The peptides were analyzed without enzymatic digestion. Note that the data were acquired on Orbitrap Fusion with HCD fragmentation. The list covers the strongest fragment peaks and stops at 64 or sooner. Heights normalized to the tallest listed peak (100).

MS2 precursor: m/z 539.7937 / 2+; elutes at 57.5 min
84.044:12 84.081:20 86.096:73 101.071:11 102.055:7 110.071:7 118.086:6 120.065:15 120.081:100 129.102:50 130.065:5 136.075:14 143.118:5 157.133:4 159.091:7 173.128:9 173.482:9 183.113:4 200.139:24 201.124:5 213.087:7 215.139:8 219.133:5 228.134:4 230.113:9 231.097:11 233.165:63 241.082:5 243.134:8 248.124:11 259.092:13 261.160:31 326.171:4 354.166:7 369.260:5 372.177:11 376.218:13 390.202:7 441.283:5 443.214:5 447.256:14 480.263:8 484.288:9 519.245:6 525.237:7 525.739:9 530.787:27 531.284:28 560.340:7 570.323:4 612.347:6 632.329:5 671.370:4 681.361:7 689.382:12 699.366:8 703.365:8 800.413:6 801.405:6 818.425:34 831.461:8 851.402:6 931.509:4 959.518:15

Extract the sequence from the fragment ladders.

The precursor m/z of 539.7937 at charge 2+ translates to a neutral mass of 1077.573 Da.

The y series is read from the C-terminus and starts from water plus a proton (19.018):
y1 120.065: +101.047 = T
y2 248.124: +128.059 = Q
y3 376.218: +128.094 = K
y4 447.256: +71.038 = A
y5 560.340: +113.084 = L/I
y6 689.382: +129.042 = E
y7 818.425: +129.043 = E
y8 931.509: +113.084 = L/I
From the end of the y ladder to the whole peptide (MH+): 147.07 = F

b-ion series, N-terminus onward, starting at 1.007 (a proton):
b2 261.160: +260.153 = maybe F + L/I; order not shown
b3 390.202: +129.042 = E
b4 519.245: +129.043 = E
b5 632.329: +113.084 = L/I
b6 703.365: +71.036 = A
b7 831.461: +128.096 = K
b8 959.518: +128.057 = Q
Delta (MH+ - H2O - last b): 101.05 = T

Peptide matched to the spectrum: FLEELAKQT, computed mass 1077.571 Da. The steps do not tell L from I, so the letters chosen there are not shown by the ladders.

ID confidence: near certain
Annotated peaks: {"y1": 120.065, "y2": 248.124, "y3": 376.218, "y4": 447.256, "y5": 560.340, "y6": 689.382, "y7": 818.425, "y8": 931.509, "b2": 261.160, "b3": 390.202, "b4": 519.245, "b5": 632.329, "b6": 703.365, "b7": 831.461, "b8": 959.518, "b8++": 480.263, "y1-H2O": 102.055, "y2-H2O": 230.113, "y2-NH3": 231.097, "y6-H2O": 671.370, "y7-H2O": 800.413, "y7-NH3": 801.405, "a2": 233.165, "precursor-H2O++": 530.787, "precursor-NH3++": 531.284, "internal AK": 200.139, "internal LE-CO": 215.139, "internal EE-H2O": 241.082, "internal LE": 243.134, "internal EE": 259.092, "internal LEE-H2O": 354.166, "internal LEE": 372.177, "internal LAKQ": 441.283, "internal EELA": 443.214, "E-H2O immonium": 84.044, "K-NH3 immonium": 84.081, "L/I immonium": 86.096, "Q immonium": 101.071, "F immonium": 120.081}